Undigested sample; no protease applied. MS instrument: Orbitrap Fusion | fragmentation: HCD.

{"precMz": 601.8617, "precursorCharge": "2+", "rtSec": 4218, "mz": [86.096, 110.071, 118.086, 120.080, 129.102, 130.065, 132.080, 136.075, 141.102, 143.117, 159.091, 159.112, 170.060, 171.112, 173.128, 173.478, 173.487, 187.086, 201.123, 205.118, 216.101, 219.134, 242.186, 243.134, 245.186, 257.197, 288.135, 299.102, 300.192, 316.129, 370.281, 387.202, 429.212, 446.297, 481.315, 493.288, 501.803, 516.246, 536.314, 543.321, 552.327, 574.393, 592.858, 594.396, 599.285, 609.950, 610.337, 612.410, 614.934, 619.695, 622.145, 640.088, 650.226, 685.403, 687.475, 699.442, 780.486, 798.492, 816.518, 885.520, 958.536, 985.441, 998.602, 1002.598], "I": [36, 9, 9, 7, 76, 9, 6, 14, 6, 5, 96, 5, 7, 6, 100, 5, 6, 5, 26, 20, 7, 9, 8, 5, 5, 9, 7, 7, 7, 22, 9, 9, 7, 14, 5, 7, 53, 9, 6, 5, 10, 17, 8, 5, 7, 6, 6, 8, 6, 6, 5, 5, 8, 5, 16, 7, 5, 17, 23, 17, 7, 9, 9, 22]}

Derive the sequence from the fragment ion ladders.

The 2+ precursor ion, m/z 601.8617, has neutral mass 1201.709 Da.

The y series goes from the C-terminus, and its starting value is water plus a proton (19.018):
y1 118.086: +99.068 = V
y2 205.118: +87.032 = S
y4 446.297: +241.179 = a gap, perhaps K + L/I
y5 574.393: +128.096 = K
y6 687.475: +113.082 = L/I
y7 816.518: +129.043 = E
y8 1002.598: +186.080 = W
From the end of the y ladder to the whole peptide (MH+): 200.12 = a gap, perhaps L/I + S, or T + V

Reading from the N-terminal end, the b series starts at a proton (1.007):
b2 201.123: +200.116 = a gap, perhaps L/I + S, or T + V
b3 387.202: +186.079 = W
b4 516.246: +129.044 = E
b? 885.520: +369.274 = an unassigned stretch
b? 998.602: +113.082 = L/I
MH+ - H2O - last b ion: 186.10 = a gap, perhaps S + V

Joining the ladders at b 885.520 and y 446.297: 128.09 = K

So far the sequence reads [200.116]WELKKLSV, with masses in place of the unread parts. L is written for L/I.

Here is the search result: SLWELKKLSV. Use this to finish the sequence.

200.116 = SL (calculated 200.116)
Calculated mass 1201.707 Da; observed 1201.709 Da.

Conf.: 99%
Explained peaks:
86.096: Imm-L/I
118.086: y1
159.091: Imm-W
173.128: a2
201.123: b2
205.118: y2
242.186: int LK
243.134: int EL
257.197: int KK
288.135: int WE-CO
300.192: y3-H2O
316.129: int WE
370.281: int LKK
387.202: b3
429.212: int LWE
446.297: y4
493.288: y8-NH3^2
501.803: y8^2
516.246: b4
543.321: b9^2
574.393: y5
592.858: precursor-H2O^2
687.475: y6
816.518: y7
885.520: b7
998.602: b8
1002.598: y8